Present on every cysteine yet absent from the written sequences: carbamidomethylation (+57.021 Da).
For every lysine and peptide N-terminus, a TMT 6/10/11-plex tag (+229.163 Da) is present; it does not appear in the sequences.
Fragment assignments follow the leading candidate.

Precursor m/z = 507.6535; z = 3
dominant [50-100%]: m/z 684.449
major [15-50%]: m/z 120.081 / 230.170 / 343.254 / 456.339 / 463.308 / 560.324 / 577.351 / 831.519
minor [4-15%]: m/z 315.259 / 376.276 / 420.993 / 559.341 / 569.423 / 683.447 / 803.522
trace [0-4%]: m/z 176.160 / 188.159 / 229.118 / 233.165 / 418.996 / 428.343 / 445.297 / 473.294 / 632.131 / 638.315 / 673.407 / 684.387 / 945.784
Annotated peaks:
376.28  y1+
463.31  y2+
577.35  y3+
343.25  b1+
456.34  b2+
569.42  b3+
684.45  b4+
831.52  b5+
445.30  y2-H2O+
559.34  y3-H2O+
560.32  y3-NH3+
673.41  y4-NH3+
315.26  a1+
428.34  a2+
803.52  a5+
229.12  int. LD
120.08  F immonium
230.17  tag ion
Proposed peptides:
#1 LILDFLNSK 0.99
Share of listed intensity explained: 94%; Bond coverage: 8 of 8; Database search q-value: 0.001; Protein's organism: Homo sapiens; Precursor neutral mass: 1519.939 Da

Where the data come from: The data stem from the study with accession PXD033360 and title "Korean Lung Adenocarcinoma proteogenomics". Sample from Homo sapiens. Experimental condition: material: lung tissue; clinical group: never-smoker lung adenocarcinoma without EGFR or ALK alteration; extract: tryptic peptides, high-pH reversed-phase fraction, global proteome; fraction: 11. Cleavage enzyme: trypsin. Data were collected with HCD fragmentation on Q Exactive.